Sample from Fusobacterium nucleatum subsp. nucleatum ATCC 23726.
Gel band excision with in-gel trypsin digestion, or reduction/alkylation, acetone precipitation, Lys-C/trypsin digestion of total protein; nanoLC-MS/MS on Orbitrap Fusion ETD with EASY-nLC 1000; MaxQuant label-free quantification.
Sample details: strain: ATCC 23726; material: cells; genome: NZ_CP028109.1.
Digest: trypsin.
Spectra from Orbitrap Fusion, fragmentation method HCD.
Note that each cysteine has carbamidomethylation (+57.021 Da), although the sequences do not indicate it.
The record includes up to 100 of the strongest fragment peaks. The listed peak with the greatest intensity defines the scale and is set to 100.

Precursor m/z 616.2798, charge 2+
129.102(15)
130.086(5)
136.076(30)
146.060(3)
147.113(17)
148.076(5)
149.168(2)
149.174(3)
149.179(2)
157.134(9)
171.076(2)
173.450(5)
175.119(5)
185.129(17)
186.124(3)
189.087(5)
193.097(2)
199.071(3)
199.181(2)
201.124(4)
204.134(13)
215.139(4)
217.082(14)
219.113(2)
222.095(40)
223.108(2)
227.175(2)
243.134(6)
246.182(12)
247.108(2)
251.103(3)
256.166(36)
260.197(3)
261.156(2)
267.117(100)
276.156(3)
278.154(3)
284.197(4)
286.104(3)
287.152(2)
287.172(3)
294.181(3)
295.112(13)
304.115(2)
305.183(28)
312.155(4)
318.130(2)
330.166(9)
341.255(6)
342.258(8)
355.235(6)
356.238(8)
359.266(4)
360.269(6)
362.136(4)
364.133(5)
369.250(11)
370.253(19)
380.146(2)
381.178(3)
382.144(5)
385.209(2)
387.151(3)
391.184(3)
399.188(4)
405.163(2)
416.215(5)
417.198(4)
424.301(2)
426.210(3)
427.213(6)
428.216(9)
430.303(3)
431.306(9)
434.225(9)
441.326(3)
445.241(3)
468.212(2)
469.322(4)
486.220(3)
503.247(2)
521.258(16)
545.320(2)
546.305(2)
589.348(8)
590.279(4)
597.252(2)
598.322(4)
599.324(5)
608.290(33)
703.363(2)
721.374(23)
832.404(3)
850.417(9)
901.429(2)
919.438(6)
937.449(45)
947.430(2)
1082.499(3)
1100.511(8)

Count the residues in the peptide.
Peptide length = 11 residues.

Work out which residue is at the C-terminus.
Lysine (K).

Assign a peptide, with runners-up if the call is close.
MYSELSSETGK (99%)

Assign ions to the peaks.
y1-H2O+ (129.102), y1-NH3+ (130.086), immonium Y (136.076), y1+ (147.113), y2-H2O+ (186.124), internal SE-CO (189.087), internal SE-H2O (199.071), internal LS (201.124), y2+ (204.134), internal EL-CO (215.139), internal SE (217.082), internal YS-CO (223.108), internal EL (243.134), internal YS (251.103), a2+ (267.117), internal SSE-H2O (286.104), y3-H2O+ (287.172), b2+ (295.112), internal SSE (304.115), y3+ (305.183), internal SEL-H2O (312.155), internal SET (318.130), internal SEL (330.166), internal YSE-H2O (362.136), b3-H2O+ (364.133), internal YSE (380.146), b3+ (382.144), internal SSET (405.163), y4-H2O+ (416.215), y4-NH3+ (417.198), y4+ (434.225), y5-H2O+ (503.247), y5+ (521.258), y6-H2O+ (590.279), y6+ (608.290), y7-H2O+ (703.363), y7+ (721.374), y8-H2O+ (832.404), y8+ (850.417), y9-H2O+ (919.438), y9+ (937.449), y10-H2O+ (1082.499), y10+ (1100.511)

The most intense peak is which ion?
You are looking at a2+ at m/z 267.117, which corresponds to the first 2 residues (MY), charge 1+, minus CO.